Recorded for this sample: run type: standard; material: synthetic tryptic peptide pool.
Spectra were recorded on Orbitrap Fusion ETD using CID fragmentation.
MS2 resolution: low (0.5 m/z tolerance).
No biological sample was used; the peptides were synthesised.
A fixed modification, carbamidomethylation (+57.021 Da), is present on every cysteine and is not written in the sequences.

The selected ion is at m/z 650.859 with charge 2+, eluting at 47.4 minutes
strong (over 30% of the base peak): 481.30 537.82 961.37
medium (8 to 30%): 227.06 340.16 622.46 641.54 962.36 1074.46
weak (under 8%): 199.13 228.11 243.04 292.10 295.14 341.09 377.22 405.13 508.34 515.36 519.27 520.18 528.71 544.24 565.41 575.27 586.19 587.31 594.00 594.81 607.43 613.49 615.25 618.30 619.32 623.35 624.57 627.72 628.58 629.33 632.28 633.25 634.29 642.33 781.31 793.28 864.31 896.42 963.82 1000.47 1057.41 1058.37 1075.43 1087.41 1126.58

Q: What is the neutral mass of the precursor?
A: With 1.00728 as the proton mass, (m/z − 1.00728) × 2 = 1299.703 Da.

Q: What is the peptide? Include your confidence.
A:
#1 IILPACLDMVR | 99%

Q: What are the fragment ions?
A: y8+ (961.37); y9++ (537.82); y8++ (481.30); y9+ (1074.46); y8+ isotope (962.36); b2+ (227.06); b3+ (340.16); precursor-H2O++ (641.54); a2+ (199.13); y5+ (633.25); y4+ (520.18); y9+ isotope (1075.43); y3+ (405.13); y6+ (793.28); y7+ (864.31); b10+ (1126.58); y5+ isotope (634.29); b8+ (896.42)

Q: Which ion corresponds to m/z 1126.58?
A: mz=1126.58; ion=b10+; description=the first 10 residues (IILPACLDMV), charge 1+

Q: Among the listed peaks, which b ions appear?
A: b2, b3, b8 and b10.

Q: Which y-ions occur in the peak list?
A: y3, y4, y5, y6, y7, y8 and y9.